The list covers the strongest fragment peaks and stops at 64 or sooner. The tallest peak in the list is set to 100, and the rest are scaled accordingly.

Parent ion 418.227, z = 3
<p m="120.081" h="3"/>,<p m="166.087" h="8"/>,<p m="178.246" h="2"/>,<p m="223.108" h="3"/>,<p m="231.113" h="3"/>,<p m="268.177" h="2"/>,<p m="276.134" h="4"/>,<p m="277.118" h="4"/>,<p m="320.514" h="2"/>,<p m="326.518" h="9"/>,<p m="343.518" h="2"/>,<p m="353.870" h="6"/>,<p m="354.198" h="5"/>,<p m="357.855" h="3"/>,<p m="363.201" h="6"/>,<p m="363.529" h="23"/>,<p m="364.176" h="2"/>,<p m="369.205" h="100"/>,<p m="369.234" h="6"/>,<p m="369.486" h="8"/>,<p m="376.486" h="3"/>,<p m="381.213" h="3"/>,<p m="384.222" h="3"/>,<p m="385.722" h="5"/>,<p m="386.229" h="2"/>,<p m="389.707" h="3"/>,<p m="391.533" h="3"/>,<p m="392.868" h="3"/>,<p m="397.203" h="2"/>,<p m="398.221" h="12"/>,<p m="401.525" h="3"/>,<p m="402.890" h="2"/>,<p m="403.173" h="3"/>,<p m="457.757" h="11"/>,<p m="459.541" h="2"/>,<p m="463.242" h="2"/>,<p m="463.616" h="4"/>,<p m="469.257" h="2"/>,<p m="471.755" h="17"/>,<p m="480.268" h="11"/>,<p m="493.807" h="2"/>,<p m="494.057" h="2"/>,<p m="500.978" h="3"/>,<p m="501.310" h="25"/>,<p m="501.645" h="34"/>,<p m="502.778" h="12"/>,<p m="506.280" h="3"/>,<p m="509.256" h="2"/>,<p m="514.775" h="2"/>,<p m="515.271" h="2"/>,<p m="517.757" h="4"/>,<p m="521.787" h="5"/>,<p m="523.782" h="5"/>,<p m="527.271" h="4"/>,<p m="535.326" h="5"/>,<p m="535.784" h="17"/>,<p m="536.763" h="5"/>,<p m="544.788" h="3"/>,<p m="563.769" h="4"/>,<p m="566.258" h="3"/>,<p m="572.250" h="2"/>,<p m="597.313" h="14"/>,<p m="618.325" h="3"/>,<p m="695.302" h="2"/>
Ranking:
#1 RRSQQRFQF - good
Elemental formula: C54H85N21O14
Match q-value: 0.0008
Source protein: Serine/threonine-protein kinase N2 (PKN2, Q16513)
Protein's organism: Homo sapiens
Observed mass: 1251.659 Da
Peak assignments: b7-NH3^2 = 471.755, b8-NH3^2 = 535.784, y4 = 597.313, b6-NH3^2 = 398.221, b7^2 = 480.268, y1 = 166.087, y2-H2O = 276.134, y2-NH3 = 277.118, Imm-F = 120.081

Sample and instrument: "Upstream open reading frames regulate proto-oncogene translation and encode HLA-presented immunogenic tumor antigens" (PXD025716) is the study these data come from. Sample origin: Homo sapiens. Recorded for this sample: material: CD34-enriched hematopoietic progenitor cells from mobilized blood; clinical group: benign (no hematological malignancy); extract: HLA class I peptides (W6/32 immunoaffinity); method: nano-LC-MS/MS, Orbitrap Fusion Lumos, CID, positive. The analysis was done without digesting the sample with a protease. Precursor fragmentation: CID.